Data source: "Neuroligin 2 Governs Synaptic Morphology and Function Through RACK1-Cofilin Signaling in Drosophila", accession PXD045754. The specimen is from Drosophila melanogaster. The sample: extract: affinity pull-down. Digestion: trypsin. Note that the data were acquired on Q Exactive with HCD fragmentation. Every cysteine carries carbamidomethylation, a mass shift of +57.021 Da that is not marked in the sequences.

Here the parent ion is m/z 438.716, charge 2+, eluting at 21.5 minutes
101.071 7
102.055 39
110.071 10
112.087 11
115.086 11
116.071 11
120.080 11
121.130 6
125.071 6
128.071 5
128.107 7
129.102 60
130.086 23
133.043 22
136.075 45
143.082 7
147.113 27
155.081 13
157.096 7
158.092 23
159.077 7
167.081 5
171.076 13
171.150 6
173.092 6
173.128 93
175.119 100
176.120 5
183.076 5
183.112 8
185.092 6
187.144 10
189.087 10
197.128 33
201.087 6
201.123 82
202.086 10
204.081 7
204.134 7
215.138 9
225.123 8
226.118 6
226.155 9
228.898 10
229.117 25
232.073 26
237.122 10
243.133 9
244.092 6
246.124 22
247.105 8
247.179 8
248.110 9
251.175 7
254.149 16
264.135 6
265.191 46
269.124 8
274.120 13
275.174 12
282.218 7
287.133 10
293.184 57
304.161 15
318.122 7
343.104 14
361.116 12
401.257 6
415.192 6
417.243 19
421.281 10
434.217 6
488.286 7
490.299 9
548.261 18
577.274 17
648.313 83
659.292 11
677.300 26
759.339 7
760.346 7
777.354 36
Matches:
- VEACLER	99%
Calculated mass: 875.4171 Da; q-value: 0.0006
Ions assigned:
175.119 → y1
304.161 → y2
417.243 → y3
577.274 → y4
648.313 → y5
777.354 → y6
229.117 → b2
158.092 → y1-17
287.133 → y2-17
759.339 → y6-18
201.123 → a2
343.104 → int. EAC-18
361.116 → int. EAC
102.055 → imm E
112.087 → imm R-17
133.043 → imm C(cam)